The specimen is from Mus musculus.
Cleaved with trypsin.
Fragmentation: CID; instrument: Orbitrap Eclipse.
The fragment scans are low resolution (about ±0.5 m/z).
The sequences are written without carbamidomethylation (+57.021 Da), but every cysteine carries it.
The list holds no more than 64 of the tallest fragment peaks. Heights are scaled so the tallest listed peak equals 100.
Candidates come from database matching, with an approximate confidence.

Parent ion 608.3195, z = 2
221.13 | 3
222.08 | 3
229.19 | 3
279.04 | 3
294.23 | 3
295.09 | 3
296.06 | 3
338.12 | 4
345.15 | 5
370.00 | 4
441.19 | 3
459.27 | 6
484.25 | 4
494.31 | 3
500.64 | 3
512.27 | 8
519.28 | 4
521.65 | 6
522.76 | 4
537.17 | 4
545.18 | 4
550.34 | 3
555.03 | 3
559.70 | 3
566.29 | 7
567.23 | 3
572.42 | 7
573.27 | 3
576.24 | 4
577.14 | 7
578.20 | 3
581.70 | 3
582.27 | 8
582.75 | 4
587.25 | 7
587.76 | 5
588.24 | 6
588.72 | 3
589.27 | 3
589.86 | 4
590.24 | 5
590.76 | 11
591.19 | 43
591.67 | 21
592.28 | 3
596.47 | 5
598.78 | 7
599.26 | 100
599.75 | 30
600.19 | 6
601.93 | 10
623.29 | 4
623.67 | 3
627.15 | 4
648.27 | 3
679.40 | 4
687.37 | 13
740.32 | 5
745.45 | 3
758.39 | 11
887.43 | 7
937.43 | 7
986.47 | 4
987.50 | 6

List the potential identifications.
1. QTVEADINGLR [0.99]

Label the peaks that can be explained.
345.15 = y(3) | 459.27 = y(4) | 572.42 = y(5) | 687.37 = y(6) | 758.39 = y(7) | 887.43 = y(8) | 986.47 = y(9) | 441.19 = b(4)-NH3 | 512.27 = b(5)-NH3 | 627.15 = b(6)-NH3 | 599.26 = p-H2O(2+) | 573.27 = y(5) M+1

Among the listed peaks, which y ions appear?
y3, y4, y5, y6, y7, y8 and y9.

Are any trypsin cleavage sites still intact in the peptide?
None were missed.

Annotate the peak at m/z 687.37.
The ion observed at m/z 687.37 is y(6). It represents the last 6 residues (DINGLR), charge 1+.

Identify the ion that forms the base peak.
The peak at m/z 599.26 comes from p-H2O(2+), that is, the whole peptide after loss of water.